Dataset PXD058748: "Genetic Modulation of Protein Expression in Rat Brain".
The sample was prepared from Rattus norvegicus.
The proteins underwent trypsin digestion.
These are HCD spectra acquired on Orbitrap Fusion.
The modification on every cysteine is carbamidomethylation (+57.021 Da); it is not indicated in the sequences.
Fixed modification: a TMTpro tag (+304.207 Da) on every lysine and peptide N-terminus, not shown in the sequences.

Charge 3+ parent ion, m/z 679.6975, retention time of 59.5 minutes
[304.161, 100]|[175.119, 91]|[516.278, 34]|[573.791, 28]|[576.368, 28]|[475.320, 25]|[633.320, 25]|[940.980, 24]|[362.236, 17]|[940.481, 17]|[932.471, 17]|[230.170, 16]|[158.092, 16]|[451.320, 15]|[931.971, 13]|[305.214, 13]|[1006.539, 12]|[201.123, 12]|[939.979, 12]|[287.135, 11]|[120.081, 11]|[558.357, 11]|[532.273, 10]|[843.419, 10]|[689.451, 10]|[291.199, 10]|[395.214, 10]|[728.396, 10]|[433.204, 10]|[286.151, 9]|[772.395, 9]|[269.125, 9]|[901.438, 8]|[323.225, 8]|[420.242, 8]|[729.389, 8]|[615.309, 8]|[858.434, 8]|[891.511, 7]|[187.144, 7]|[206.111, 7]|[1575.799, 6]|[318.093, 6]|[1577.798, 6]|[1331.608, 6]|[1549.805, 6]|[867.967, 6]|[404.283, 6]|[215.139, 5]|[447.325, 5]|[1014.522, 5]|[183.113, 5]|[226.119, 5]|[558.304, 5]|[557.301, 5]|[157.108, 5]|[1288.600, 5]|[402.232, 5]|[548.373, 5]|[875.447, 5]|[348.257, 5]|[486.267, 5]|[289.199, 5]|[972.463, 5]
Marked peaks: 175.119 (y1), 304.161 (y2), 433.204 (y3), 532.273 (y4), 633.320 (y5), 395.214 (y6(2+)), 516.278 (y8(2+)), 573.791 (y9(2+)), 362.236 (b1), 475.320 (b2), 576.368 (b3), 689.451 (b4), 891.511 (b6), 1006.539 (b7), 157.108 (y1-H2O), 158.092 (y1-NH3), 286.151 (y2-H2O), 287.135 (y2-NH3), 615.309 (y5-H2O), 772.395 (y6-NH3), 901.438 (y7-NH3), 1014.522 (y8-NH3), 1331.608 (y11-NH3), 558.357 (b3-H2O), 447.325 (a2), 548.373 (a3), 183.113 (internal LS-H2O), 187.144 (internal LT-CO), 201.123 (internal LS), 215.139 (internal LT), 318.093 (internal SDD), 486.267 (internal ERTV), 305.214 (tag ion)
Best candidate: GLTLSDDLERTVEER (0.99)
Mods: only the fixed ones | Calculated mass: 2036.0711 Da | Error: -0.2 ppm | Share of listed intensity explained: 67% | Bonds covered: 12 of 14 | Observed mass: 2036.071 Da | Order not shown by the fragments: S5-D6, L8-E9